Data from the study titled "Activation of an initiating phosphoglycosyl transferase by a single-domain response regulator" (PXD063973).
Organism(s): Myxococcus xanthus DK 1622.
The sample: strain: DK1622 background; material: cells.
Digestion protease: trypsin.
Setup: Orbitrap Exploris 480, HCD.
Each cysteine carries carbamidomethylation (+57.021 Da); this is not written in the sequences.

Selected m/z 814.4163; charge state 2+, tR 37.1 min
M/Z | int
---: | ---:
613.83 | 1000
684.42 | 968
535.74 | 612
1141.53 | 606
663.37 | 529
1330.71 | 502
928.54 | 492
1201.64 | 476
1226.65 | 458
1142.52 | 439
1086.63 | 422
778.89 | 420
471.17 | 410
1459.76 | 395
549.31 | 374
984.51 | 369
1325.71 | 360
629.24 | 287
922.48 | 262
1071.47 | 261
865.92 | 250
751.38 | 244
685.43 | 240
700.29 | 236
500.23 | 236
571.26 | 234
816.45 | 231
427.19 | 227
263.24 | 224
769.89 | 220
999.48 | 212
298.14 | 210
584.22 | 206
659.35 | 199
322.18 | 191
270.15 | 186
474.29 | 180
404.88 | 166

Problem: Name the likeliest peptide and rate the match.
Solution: APEEDSALMPLLWR (prob. 0.90)

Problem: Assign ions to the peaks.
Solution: 474.29 is y(3), 684.42 is y(5), 928.54 is y(7), 1086.63 is y(9), 1201.64 is y(10), 1330.71 is y(11), 1459.76 is y(12), 778.89 is y(13)²⁺, 298.14 is b(3), 427.19 is b(4), 629.24 is b(6), 700.29 is b(7), 769.89 is y(13)-H2O²⁺, 270.15 is a(3), 471.17 is int. PEED

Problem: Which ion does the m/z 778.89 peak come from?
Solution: At m/z 778.89 the ion is y(13)²⁺, which denotes the last 13 residues (PEEDSALMPLLWR), charge 2+.

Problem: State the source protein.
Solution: Cation transporter/universal stress family protein (MXAN_0260, Q1DFN2), residues 479 to 492.